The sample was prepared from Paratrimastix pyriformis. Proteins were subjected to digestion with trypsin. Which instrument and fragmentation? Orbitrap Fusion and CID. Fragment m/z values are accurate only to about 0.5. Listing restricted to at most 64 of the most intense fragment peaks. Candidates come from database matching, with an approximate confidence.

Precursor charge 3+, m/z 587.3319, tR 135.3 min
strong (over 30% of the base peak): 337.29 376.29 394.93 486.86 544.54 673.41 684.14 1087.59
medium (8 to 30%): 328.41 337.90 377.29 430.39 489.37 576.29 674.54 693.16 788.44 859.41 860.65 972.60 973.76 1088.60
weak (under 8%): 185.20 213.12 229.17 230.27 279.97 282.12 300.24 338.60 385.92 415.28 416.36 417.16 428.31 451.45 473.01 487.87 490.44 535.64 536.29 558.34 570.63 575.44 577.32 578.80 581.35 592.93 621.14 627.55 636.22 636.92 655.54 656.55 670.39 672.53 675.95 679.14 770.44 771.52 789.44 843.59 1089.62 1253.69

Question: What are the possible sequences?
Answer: {"[TMT6plex]-WQEWLDPSIK[TMT6plex]": 0.99}

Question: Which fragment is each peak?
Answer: 328.41 -> y4-18^2 or b3-18^2, 337.29 -> y4^2 or b3^2, 376.29 -> y1, 377.29 -> y1+i, 385.92 -> y5-18^2, 394.93 -> y5^2, 416.36 -> b1, 417.16 -> b1+i, 430.39 -> b4^2, 451.45 -> y6^2, 486.86 -> b5^2, 489.37 -> y2, 490.44 -> y2+i, 544.54 -> y7^2 or b6^2, 558.34 -> y3-18, 576.29 -> y3, 577.32 -> y3+i, 581.35 -> p-18^3, 592.93 -> b7^2, 673.41 -> y4 or b3, 684.14 -> b9-18^2, 693.16 -> b9^2, 770.44 -> y5-18, 771.52 -> y5-18+i, 788.44 -> y5, 789.44 -> y5+i, 859.41 -> b4, 972.60 -> b5, 973.76 -> b5+i, 1087.59 -> b6 or y7

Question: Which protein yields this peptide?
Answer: Pre-mRNA-splicing factor cef-1 (PAPYR_7033, A0ABQ8UDV5), residues 27 to 36.

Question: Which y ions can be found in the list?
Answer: y1, y2, y3, y5 and y6.